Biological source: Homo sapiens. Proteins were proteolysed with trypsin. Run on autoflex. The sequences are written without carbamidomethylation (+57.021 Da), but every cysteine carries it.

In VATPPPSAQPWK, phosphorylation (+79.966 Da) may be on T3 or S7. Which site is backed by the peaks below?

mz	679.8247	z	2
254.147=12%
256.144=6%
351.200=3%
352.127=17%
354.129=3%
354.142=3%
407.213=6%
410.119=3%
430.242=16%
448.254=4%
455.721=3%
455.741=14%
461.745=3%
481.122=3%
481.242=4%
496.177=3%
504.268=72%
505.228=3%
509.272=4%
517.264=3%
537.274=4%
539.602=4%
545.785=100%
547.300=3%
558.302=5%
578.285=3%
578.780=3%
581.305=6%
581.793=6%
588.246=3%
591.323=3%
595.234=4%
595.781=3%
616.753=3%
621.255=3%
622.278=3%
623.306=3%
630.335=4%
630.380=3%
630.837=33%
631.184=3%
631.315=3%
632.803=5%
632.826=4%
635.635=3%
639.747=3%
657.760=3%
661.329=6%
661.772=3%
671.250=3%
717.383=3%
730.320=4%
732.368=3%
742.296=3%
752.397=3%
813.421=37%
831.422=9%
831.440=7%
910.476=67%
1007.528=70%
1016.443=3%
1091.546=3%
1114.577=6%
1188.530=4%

A modification at T3 accounts for y(9)^2+ at 504.268, y(8) at 910.476 and y(9) at 1007.528, whereas one at S7 does not. T3 bears the modification, and the peptide is VAT[Phospho]PPPSAQPWK.

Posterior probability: 0.99
Annotated peaks:
545.785: y(10)-H3PO4^2+
504.268: y(9)^2+
1007.528: y(9)
910.476: y(8)
813.421: y(7)
630.837: precursor-H3PO4^2+
352.127: b(3)
430.242: y(3)
455.741: y(8)^2+
254.147: b(3)-H3PO4
831.440: b(9)-H3PO4
1114.577: b(11)-H3PO4
581.305: y(11)-H3PO4^2+
407.213: y(7)^2+
558.302: y(4)
730.320: b(7)
448.254: b(5)-H3PO4
481.242: int(PPSAQ)
1188.530: y(10)
351.200: b(4)-H3PO4